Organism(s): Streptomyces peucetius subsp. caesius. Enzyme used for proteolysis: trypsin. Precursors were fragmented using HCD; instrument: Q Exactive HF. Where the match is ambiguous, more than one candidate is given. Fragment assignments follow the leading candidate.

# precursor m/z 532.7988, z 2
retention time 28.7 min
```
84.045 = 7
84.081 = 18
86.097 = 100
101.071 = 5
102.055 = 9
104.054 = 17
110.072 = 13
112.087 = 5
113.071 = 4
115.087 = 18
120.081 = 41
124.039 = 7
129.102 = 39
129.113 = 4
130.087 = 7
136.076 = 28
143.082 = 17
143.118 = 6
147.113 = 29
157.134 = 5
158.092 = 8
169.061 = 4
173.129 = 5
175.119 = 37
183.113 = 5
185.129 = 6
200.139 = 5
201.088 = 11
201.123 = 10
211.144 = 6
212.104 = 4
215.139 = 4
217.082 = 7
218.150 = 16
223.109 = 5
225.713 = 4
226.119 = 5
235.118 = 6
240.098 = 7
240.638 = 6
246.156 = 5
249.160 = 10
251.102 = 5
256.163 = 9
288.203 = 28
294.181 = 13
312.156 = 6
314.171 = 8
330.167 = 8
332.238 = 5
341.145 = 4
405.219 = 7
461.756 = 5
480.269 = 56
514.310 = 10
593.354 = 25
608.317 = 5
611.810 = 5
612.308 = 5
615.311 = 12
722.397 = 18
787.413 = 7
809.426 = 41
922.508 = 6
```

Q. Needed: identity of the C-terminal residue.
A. Arginine [R].

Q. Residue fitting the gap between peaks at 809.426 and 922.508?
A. Gap 113.082: leucine or isoleucine (L/I), residue mass 113.084.

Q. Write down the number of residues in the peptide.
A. Its length is 10 residues.

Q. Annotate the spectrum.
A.
y1 +R 175.119
y2 +A 246.156
y4 +PH 480.269
y5 +L 593.354
y6 +E 722.397
y7 +S 809.426
y7 2+ 405.219
y8 +L 922.508
y8 2+ 461.756
b2 +AA 143.082
b3 +L 256.163
y1-NH3 158.092
a2 115.087
internal-AL-CO 157.134
internal-LS-CO 173.129
internal-LS-H2O 183.113
internal-AL 185.129
internal-LS 201.123
internal-LP 211.144
internal-SE 217.082
internal-PH 235.118
internal-LSE-H2O 312.156
internal-LSE 330.167
imm E-H2O 84.045
imm L/I 86.097
imm E 102.055
imm H 110.072
imm R-NH3 112.087
imm R 129.113

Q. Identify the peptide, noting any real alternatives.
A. {"AALSELPHAR": "high, 99%"}

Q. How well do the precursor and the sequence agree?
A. The deviation from the calculated m/z of 532.7960 is +5.3 ppm.

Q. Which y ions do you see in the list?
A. y1, y2, y4, y5, y6, y7 and y8.

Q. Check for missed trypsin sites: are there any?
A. Count: 0.